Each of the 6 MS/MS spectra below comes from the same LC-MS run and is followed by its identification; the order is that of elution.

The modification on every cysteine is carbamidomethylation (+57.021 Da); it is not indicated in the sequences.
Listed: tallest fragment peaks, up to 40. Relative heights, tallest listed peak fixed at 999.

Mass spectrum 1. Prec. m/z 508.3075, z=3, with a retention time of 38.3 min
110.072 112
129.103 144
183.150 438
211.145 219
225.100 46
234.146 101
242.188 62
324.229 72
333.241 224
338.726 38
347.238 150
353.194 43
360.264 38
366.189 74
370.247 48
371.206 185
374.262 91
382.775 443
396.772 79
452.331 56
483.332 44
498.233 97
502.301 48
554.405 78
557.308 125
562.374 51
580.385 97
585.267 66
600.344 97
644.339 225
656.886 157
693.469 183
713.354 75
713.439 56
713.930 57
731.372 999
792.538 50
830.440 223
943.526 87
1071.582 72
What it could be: {"PILKQLVSSSVHSK": "confident"}
Chemical formula: C68H119N19O20; Theoretical neutral mass: 1521.8879 Da; Intensity explained: 78%; Backbone bonds with an ion: 10 of 13; Observed mass: 1521.901 Da
Peak annotations:
| m/z | ion |
|---|---|
| 731.372 | y7 |
| 183.150 | a2 |
| 644.339 | y6 |
| 830.440 | y8 |
| 211.145 | b2 |
| 371.206 | y3 |
| 693.469 | b6 |
| 656.886 | y12(2+) |
| 347.238 | b6(2+) |
| 129.103 | y1-H2O |
| 557.308 | y5 |
| 110.072 | H immonium |
| 234.146 | y2 |
| 580.385 | b5 |
| 600.344 | y11(2+) |
| 943.526 | y9 |
| 396.772 | b7(2+) |
| 713.354 | y7-H2O |
| 366.189 | y7(2+) |
| 1071.582 | y10 |
| 324.229 | b3 |
| 242.188 | internal LK |
| 562.374 | b5-H2O |
| 792.538 | b7 |
| 370.247 | internal LKQ |
| 502.301 | precursor-H2O(3+) |
| 225.100 | internal HS |
| 483.332 | internal ILKQ |
| 353.194 | y3-H2O |
| 338.726 | b6-NH3(2+) |

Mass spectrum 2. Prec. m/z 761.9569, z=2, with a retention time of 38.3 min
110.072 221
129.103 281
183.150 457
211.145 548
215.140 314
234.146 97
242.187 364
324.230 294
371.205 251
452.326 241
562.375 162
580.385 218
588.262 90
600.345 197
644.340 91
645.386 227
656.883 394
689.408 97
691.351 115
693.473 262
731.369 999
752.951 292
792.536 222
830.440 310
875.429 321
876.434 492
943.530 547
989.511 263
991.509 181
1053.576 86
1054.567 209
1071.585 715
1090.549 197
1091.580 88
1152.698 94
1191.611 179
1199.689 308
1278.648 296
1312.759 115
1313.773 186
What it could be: {"PILKQLVSSSVHSK": "confident"}
Chemical formula: C68H119N19O20; Theoretical neutral mass: 1521.8879 Da; Intensity explained: 74%; Backbone bonds with an ion: 9 of 13; Observed mass: 1521.899 Da
Peak annotations:
| m/z | ion |
|---|---|
| 731.369 | y7 |
| 1071.585 | y10 |
| 211.145 | b2 |
| 943.530 | y9 |
| 183.150 | a2 |
| 656.883 | y12(2+) |
| 242.187 | internal LK |
| 830.440 | y8 |
| 1199.689 | y11 |
| 324.230 | b3 |
| 752.951 | precursor-H2O(2+) |
| 129.103 | y1-H2O |
| 693.473 | b6 |
| 371.205 | y3 |
| 452.326 | b4 |
| 645.386 | b12(2+) |
| 792.536 | b7 |
| 110.072 | H immonium |
| 580.385 | b5 |
| 1054.567 | y10-NH3 |
| 600.345 | y11(2+) |
| 562.375 | b5-H2O |
| 1312.759 | y12 |
| 234.146 | y2 |
| 1152.698 | b11 |
| 644.340 | y6 |
| 1053.576 | y10-H2O |

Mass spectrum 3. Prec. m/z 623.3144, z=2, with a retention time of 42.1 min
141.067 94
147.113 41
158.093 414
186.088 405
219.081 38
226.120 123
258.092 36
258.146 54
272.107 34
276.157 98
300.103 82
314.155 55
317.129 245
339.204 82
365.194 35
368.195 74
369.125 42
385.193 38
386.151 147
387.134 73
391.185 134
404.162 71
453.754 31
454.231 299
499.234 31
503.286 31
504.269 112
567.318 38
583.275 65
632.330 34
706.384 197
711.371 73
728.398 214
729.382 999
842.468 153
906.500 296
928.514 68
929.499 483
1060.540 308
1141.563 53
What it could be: {"NAMSLPQLN[Deamidated]EK": "confident"}
Chemical formula: C52H88N14O19S; Theoretical neutral mass: 1244.6071 Da; Intensity explained: 78%; Backbone bonds with an ion: 9 of 10; Observed mass: 1244.614 Da
Peak annotations:
| m/z | ion |
|---|---|
| 729.382 | y6 |
| 929.499 | y8 |
| 158.093 | a2 |
| 186.088 | b2 |
| 1060.540 | y9 |
| 454.231 | internal PQLN[Deamidated] |
| 317.129 | b3 |
| 842.468 | y7 |
| 386.151 | b4-H2O |
| 391.185 | y3 |
| 226.120 | internal PQ |
| 504.269 | y4 |
| 276.157 | y2 |
| 339.204 | internal LPQ |
| 300.103 | b3-NH3 |
| 711.371 | y6-H2O |
| 387.134 | b4-NH3 |
| 404.162 | b4 |
| 583.275 | internal PQLN[Deamidated]E |
| 258.146 | y2-H2O |
| 147.113 | y1 |
| 219.081 | internal MS |
| 365.194 | y6(2+) |
| 632.330 | y5 |
| 499.234 | b5-H2O |

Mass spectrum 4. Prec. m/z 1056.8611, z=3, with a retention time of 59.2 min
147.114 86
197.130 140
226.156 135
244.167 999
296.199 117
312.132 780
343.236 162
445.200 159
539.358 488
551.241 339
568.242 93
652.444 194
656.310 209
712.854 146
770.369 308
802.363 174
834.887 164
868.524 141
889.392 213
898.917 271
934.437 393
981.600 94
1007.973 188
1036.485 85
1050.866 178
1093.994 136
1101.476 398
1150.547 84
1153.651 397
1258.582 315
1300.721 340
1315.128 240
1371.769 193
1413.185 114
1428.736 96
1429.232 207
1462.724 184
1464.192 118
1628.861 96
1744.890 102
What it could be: {"[Acetyl]-RNGAAGPHSPDPLLDEQAFGDLTDLPVVPK": "probable"}
Chemical formula: C140H218N38O46; Theoretical neutral mass: 3167.5887 Da; Intensity explained: 42%; Backbone bonds with an ion: 12 of 29; Observed mass: 3167.561 Da
Peak annotations:
| m/z | ion |
|---|---|
| 244.167 | y2 |
| 539.358 | y5 |
| 1153.651 | y11 |
| 1300.721 | y12 |
| 1429.232 | y28(2+) 13C |
| 652.444 | y6 |
| 1371.769 | y13 |
| 1050.866 | precursor-H2O(3+) |
| 343.236 | y3 |
| 868.524 | y8 |
| 226.156 | y2-H2O |
| 296.199 | internal PVV |
| 1628.861 | y15 |
| 1428.736 | y28(2+) |
| 981.600 | y9 |
| 147.114 | y1 |

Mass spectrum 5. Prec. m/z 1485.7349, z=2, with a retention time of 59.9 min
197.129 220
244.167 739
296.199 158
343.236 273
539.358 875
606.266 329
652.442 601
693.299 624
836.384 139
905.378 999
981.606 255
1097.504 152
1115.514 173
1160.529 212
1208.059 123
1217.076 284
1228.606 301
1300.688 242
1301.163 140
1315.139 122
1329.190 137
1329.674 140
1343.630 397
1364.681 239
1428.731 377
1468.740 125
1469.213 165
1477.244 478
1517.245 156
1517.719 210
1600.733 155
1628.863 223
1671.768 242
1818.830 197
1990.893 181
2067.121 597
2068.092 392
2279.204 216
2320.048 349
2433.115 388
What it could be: {"NGAAGPHSPDPLLDEQAFGDLTDLPVVPK": "probable"}
Chemical formula: C132H204N34O44; Theoretical neutral mass: 2969.4771 Da; Intensity explained: 46%; Backbone bonds with an ion: 11 of 28; Observed mass: 2969.455 Da
Peak annotations:
| m/z | ion |
|---|---|
| 539.358 | y5 |
| 244.167 | y2 |
| 652.442 | y6 |
| 2067.121 | y19 |
| 1477.244 | precursor-NH3(2+) |
| 1428.731 | y28(2+) |
| 343.236 | y3 |
| 981.606 | y9 |
| 1300.688 | y24(2+) |
| 1628.863 | y15 |
| 197.129 | internal PV |
| 2279.204 | y21 |
| 296.199 | internal PVV |
| 1097.504 | b12-NH3 |
| 1329.190 | y25(2+) |
| 1208.059 | b24-NH3(2+) |

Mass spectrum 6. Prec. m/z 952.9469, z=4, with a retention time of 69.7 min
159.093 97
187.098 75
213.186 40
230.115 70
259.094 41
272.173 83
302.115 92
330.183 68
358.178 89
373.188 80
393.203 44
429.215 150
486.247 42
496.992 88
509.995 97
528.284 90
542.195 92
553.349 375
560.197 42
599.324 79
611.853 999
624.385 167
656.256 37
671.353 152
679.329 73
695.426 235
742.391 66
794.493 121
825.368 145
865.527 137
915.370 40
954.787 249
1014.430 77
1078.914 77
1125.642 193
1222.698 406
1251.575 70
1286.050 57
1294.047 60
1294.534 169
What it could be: {"EEWDPEEGEGGYHGDEGAAGTITQAPPYAVAAPPLAR": "probable"}
Chemical formula: C167H242N44O59; Theoretical neutral mass: 3807.7289 Da; Intensity explained: 66%; Backbone bonds with an ion: 9 of 36; Observed mass: 3807.758 Da
Peak annotations:
| m/z | ion |
|---|---|
| 611.853 | y12(2+) |
| 1222.698 | y12 |
| 553.349 | y5 |
| 695.426 | y7 |
| 1125.642 | y11 |
| 624.385 | y6 |
| 429.215 | internal APPY |
| 865.527 | y9 |
| 794.493 | y8 |
| 159.093 | W immonium |
| 542.195 | b4-H2O |
| 302.115 | internal WD |
| 528.284 | internal PPYAV |
| 358.178 | internal PPY |
| 599.324 | internal PPYAVA |
| 230.115 | internal TQ |
| 1294.047 | b25(2+) |
| 560.197 | b4 |
| 259.094 | b2 |

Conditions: Organism of origin: Homo sapiens. Proteolytic enzyme: trypsin. Fragmentation was done with HCD.